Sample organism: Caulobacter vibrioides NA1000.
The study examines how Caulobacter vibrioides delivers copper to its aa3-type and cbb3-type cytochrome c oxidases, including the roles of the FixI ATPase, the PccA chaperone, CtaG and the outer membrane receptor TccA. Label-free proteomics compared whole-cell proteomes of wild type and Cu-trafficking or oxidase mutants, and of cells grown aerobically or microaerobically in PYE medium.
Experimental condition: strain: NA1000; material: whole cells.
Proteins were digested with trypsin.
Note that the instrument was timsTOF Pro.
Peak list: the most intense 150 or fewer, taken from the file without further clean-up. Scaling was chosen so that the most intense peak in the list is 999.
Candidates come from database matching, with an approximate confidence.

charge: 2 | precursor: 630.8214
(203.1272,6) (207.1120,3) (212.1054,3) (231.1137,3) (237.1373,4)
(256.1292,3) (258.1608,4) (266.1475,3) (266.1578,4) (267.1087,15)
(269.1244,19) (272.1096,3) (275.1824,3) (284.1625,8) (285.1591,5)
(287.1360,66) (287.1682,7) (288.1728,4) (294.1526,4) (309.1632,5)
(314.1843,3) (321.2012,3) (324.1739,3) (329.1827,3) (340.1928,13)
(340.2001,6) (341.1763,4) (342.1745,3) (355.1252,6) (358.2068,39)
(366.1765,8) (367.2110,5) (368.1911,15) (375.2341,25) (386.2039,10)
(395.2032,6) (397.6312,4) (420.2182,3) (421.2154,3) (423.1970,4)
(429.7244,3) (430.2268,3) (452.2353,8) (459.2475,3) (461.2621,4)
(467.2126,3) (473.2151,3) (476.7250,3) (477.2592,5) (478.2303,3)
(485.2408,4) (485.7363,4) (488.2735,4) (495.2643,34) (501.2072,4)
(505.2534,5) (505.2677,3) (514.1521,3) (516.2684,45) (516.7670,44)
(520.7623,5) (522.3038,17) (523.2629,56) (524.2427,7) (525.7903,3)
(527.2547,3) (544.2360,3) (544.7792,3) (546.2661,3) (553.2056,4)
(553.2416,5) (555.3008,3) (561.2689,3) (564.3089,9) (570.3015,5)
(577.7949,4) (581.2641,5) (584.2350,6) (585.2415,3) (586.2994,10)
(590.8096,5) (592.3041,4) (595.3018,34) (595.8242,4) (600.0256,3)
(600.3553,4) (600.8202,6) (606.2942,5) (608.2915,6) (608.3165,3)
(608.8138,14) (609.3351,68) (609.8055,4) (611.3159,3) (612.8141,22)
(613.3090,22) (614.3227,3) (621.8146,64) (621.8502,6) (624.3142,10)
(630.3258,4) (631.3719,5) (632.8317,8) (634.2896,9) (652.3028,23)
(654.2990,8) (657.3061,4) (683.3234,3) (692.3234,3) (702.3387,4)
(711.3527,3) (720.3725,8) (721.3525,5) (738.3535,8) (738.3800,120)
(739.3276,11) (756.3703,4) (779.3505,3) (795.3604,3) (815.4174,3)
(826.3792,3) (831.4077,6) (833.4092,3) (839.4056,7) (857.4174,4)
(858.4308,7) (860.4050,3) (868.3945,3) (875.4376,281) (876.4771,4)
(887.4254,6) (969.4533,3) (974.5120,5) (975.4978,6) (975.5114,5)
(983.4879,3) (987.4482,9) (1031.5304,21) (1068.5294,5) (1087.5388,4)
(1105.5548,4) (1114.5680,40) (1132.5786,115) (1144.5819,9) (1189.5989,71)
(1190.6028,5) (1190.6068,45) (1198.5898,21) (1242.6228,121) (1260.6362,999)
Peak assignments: y3 +TVR (375.2341), y4 +F (522.3038), y5 +S (609.3351), y6 +E (738.3800), y7 +H (875.4376), y8 +V (974.5120), y9 +G (1031.5304), y9++ (516.2684), y10 +T (1132.5786), y11 +G (1189.5989), y11++ (595.3018), b4 (287.1360), b5 +V (386.2039), b6 +H (523.2629), b7 +E (652.3028), b10 +SFT (987.4482), y3-NH3 (358.2068), y5-NH3 (592.3041), y6-H2O (720.3725), y6-NH3 (721.3525), y10-H2O (1114.5680), y11-H2O++ (586.2994), b3-H2O (212.1054), b4-H2O (269.1244), b5-H2O (368.1911), b6-H2O (505.2534), b7-H2O (634.2896), b9-H2O (868.3945), b10-H2O (969.4533), a6 (495.2643), a7 (624.3142), prec-H2O++ (621.8146), prec (1260.6362), internal-HE (267.1087), internal-VHE (366.1765), internal-TGVH (395.2032), internal-GVHE (423.1970), internal-HESF (501.2072), y9++ isotope (516.7670), y8 isotope (975.5114), y11 isotope (1190.6028), y11 isotope (1190.6068)
Likeliest peptide: AGTGVHESFTVR, secure, 99%
Modifications: none | Formula: C54H85N17O18 | Protein match: Large ribosomal subunit protein bL19 (rplS, P58167) | Organism: Caulobacter vibrioides | Order not fixed by the main ion series: V11-R12